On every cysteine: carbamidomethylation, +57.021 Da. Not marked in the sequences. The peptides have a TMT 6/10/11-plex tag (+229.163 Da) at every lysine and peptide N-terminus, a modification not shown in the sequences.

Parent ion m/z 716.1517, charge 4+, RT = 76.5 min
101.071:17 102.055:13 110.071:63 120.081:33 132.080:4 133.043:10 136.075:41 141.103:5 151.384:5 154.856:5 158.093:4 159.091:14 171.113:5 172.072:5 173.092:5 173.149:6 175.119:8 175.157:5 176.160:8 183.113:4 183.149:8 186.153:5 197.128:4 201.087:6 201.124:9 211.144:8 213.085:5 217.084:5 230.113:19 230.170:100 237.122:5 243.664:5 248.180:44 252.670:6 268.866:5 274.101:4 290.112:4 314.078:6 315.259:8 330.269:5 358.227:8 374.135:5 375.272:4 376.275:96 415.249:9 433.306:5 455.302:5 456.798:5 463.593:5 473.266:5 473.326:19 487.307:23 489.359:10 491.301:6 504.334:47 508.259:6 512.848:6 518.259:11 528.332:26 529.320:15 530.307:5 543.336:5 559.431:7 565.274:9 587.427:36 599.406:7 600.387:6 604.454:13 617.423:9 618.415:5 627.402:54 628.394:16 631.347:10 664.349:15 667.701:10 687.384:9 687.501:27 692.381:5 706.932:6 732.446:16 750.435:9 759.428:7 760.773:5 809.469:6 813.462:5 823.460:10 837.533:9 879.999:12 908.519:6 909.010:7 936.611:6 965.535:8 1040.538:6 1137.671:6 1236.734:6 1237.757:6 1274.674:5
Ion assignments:
376.28 y1
504.33 y2
252.67 y2²⁺
617.42 y3
732.45 y4
358.23 b1
415.25 b2
528.33 b3
627.40 b4
837.53 b6
936.61 b7
1137.67 b9
1236.73 b10
759.43 b13²⁺
823.46 b14²⁺
880.00 b15²⁺
908.52 b16²⁺
965.54 b17²⁺
487.31 y2-NH3
599.41 y3-H2O
600.39 y3-NH3
664.35 y10-NH3²⁺
750.44 b13-H2O²⁺
101.07 imm Q
102.06 imm E
110.07 imm H
230.17 cleaved tag
Match: QGLVPLVNSVHGSQLGNAEDLQK
Confidence: very high, 99%
Mods: only the fixed ones
Elemental formula: C119[13C]8H211N33[15N]2O39
Calculated mass: 2860.5813 Da
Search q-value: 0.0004
Source protein: Apolipoprotein A-IV (APOA4, Q32PJ2)
Observed mass: 2860.578 Da

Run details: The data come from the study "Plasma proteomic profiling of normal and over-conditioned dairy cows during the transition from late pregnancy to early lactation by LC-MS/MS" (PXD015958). Organism of origin: Bos taurus. Sample conditions: strain: Holstein; material: blood plasma. The peptides result from digestion with trypsin. The experiment used Q Exactive Plus as its mass spectrometer.